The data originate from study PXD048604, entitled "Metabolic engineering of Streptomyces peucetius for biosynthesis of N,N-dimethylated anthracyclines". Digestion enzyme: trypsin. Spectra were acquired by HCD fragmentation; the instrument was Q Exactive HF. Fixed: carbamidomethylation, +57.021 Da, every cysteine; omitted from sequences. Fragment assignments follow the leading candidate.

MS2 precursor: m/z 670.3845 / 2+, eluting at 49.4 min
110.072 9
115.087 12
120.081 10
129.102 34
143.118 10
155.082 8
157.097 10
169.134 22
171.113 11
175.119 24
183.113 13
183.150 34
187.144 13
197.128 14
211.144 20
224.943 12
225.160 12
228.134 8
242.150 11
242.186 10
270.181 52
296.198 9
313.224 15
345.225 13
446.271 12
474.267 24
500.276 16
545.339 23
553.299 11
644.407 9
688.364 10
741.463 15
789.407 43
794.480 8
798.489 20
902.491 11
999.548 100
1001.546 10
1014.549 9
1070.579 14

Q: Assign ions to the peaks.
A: y9+ 999.548, b3+ 270.181, y7+ 789.407, int. PI-CO 183.150, a2+ 129.102, y1+ 175.119, y4+ 474.267, int. PI 211.144, y9++ 500.276, y10+ 1070.579, y3+ 345.225, y8+ 902.491, int. GLA 242.150, int. GL 171.113, a3+ 242.186, int. GL-CO 143.118, y6+ 688.364, b2+ 157.097

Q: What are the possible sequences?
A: VGLAPITVDEGLR - 99%

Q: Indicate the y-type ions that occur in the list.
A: y1, y3, y4, y6, y7, y8, y9 and y10.

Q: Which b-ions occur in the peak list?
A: b2 and b3.

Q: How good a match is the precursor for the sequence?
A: Against the calculated m/z of 670.3826, the error is +2.8 ppm.